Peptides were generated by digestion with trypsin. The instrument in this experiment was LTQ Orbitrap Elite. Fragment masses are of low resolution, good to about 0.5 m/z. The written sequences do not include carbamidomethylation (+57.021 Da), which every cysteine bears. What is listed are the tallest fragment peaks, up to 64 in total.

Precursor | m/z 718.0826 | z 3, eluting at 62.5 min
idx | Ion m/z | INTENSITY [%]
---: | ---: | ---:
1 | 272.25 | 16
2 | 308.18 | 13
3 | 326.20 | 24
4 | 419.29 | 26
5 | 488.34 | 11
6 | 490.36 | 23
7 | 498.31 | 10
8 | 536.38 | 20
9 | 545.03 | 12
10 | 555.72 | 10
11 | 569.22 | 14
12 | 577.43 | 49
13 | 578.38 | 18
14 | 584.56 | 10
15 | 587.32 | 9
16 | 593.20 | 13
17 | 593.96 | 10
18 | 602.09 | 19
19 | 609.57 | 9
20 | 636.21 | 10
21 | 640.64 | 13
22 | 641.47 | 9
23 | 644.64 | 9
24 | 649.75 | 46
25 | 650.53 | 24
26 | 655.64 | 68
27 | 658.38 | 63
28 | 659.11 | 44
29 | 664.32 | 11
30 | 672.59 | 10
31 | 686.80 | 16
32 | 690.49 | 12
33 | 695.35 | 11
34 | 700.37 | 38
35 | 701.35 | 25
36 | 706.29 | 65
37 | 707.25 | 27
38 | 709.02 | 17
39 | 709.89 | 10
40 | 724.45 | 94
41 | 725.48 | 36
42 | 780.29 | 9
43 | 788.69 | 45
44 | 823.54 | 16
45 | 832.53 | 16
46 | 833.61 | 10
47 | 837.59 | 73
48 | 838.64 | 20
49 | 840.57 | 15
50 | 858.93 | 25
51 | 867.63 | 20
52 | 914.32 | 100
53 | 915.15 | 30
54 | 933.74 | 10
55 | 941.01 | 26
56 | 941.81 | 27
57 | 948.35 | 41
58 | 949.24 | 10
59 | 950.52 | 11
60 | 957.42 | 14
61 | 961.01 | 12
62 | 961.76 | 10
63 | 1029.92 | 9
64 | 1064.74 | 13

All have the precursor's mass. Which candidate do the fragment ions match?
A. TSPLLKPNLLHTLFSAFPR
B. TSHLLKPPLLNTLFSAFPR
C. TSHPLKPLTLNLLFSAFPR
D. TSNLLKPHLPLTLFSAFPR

TSHPLKPLTLNLLFSAFPR, candidate C.

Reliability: 0.99
Identified fragments:
m/z 272.25: y(2) +PR
m/z 419.29: y(3) +F
m/z 490.36: y(4) +A
m/z 577.43: y(5) +S
m/z 724.45: y(6) +F
m/z 837.59: y(7) +L
m/z 950.52: y(8) +L
m/z 1064.74: y(9) +N
m/z 914.32: y(16)^2
m/z 655.64: y(17)^3 +H
m/z 326.20: b(3) +TSH
m/z 536.38: b(5) +PL
m/z 488.34: b(9)^2
m/z 545.03: b(10)^2 +L
m/z 602.09: b(11)^2 +N
m/z 658.38: b(12)^2 +L
m/z 788.69: b(14)^2 +LF
m/z 867.63: b(16)^2 +SA
m/z 308.18: b(3)-H2O
m/z 578.38: y(5)+i
m/z 725.48: y(6)+i
m/z 838.64: y(7)+i